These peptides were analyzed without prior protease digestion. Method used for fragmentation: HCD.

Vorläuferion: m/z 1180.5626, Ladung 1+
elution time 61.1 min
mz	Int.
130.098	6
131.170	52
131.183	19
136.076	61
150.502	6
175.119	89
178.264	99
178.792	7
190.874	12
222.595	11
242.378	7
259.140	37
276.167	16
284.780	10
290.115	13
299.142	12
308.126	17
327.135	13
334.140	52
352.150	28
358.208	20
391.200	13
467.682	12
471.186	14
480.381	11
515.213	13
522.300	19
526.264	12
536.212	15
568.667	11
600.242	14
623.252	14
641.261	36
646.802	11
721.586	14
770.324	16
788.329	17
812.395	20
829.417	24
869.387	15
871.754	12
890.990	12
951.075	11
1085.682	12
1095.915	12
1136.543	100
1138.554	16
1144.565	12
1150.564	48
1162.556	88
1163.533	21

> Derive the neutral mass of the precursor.
Neutral mass = 1 × (m/z − 1.00728) = 1179.555 Da.

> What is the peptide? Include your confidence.
STYYGSFVTR (0.99)

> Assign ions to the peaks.
| m/z | ion |
|---|---|
| 136.08 | imm(Y) |
| 175.12 | y1+ |
| 276.17 | y2+ |
| 290.12 | int(YGS-H2O) |
| 308.13 | int(YGS) |
| 352.15 | b3+ |
| 391.20 | int(GSFV) |
| 471.19 | int(YYGS) |
| 515.21 | b4+ |
| 522.30 | y4+ |
| 641.26 | b6-H2O+ |
| 788.33 | b7-H2O+ |
| 812.40 | y7-NH3+ |
| 829.42 | y7+ |
| 1162.56 | prec-H2O+ |
| 1163.53 | prec-NH3+ |

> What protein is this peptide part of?
Eukaryotic translation initiation factor 3 subunit H (EIF3H, O15372), residues 122 to 131.

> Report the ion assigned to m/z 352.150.
m/z 352.150: b3+, the first 3 residues (STY), charge 1+.